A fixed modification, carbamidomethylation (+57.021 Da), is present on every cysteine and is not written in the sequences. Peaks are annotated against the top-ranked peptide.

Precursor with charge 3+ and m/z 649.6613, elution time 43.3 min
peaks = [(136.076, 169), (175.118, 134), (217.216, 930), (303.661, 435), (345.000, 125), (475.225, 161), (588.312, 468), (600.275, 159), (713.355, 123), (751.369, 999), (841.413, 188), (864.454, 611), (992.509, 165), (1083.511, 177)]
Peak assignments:
mz,ion
751.369,y6
864.454,y7
588.312,y5
841.413,b7
1083.511,b10
136.076,immonium Y
992.509,y9
475.225,y4
600.275,b5
175.118,y1
713.355,b6
Candidates, best first:
  QAREDLQNGAIYINGER - 99%
Mods: none
Elemental formula: C81H131N27O29
Protein's organism: Streptococcus mutans
Residues the ladder does not order: Q1-D5, G9-A10, N14-E16

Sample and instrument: Species sampled: Streptococcus mutans serotype C. Sample details: material: cytoplasmic membrane; medium: Terleckyj defined medium; genotype: wild type. For digestion, trypsin was used. Which instrument? Q Exactive HF.